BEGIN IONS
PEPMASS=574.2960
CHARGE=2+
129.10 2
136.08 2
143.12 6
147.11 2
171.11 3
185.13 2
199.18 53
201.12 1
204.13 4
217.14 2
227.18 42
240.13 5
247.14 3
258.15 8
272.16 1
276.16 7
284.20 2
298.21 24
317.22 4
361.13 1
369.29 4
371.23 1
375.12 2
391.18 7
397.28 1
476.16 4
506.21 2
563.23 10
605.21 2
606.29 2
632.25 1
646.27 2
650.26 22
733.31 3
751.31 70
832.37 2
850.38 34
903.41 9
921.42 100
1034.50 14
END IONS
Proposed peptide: LLAVTSGDDEK (prob. 0.99)
Calculated monoisotopic mass: 1146.5768 Da | Precursor mass error: +0.5 ppm | Explained intensity: 94% | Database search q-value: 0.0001 | Protein match: Phosphatidylinositol-3-phosphatase SAC1 (LOC113494355, A0A7E5VJJ6) | Position in protein: 415-425 | Species: Trichoplusia ni | Measured neutral mass: 1146.577 Da
Explained peaks: {"y9": 921.42, "y7": 751.31, "a2": 199.18, "b2": 227.18, "y8": 850.38, "b3": 298.21, "y6": 650.26, "y10": 1034.50, "y5": 563.23, "y9-H2O": 903.41, "y2-H2O": 258.15, "y2": 276.16, "y3": 391.18, "internal AV-CO": 143.12, "a4": 369.29, "y7-H2O": 733.31, "internal AV": 171.11, "y4": 506.21, "internal LA": 185.13, "internal SGDD": 375.12, "y1": 147.11, "y8-H2O": 832.37, "internal LAV": 284.20, "y1-H2O": 129.10, "internal VT": 201.12, "y6-H2O": 632.25, "b4": 397.28, "internal AVT": 272.16, "internal TSGD": 361.13}

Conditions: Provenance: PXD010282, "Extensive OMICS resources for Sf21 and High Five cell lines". Organisms in this study: Spodoptera frugiperda and Trichoplusia ni. The digesting enzyme was trypsin. Note that fragments of known charge are reported as if singly charged.